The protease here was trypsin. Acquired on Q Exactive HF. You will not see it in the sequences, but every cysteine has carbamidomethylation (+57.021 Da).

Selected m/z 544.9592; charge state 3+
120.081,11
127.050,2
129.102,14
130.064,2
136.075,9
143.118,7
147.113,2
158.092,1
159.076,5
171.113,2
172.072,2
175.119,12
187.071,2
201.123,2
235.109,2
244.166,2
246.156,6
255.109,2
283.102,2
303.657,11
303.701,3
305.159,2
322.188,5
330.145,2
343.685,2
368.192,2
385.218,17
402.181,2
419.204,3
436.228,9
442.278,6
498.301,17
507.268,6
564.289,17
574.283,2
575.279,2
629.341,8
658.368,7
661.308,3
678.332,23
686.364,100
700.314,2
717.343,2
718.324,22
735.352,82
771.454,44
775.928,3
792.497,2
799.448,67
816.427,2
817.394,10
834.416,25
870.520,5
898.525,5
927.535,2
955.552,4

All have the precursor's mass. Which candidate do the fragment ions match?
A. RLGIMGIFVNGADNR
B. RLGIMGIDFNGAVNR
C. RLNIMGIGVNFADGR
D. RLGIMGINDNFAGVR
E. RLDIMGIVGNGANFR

E
b and y ions matched: 1 for A, 1 for B, 1 for C, 1 for D and 16 for E.

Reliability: confident, 99%
Fragment ions:
- immonium F, 120.081
- int(GI-CO), 143.118
- y1-NH3, 158.092
- int(GI), 171.113
- int(GN), 172.072
- y1, 175.119
- y2-NH3, 305.159
- y2, 322.188
- b6²⁺, 343.685
- b3-NH3, 368.192
- b3, 385.218
- y3-NH3, 419.204
- y3, 436.228
- b4, 498.301
- y4, 507.268
- y5, 564.289
- b5, 629.341
- a6, 658.368
- y6-NH3, 661.308
- y6, 678.332
- b6, 686.364
- y7-NH3, 718.324
- y7, 735.352
- a7, 771.454
- b7, 799.448
- y8-NH3, 817.394
- y8, 834.416
- a8, 870.520
- b8, 898.525
- b9, 955.552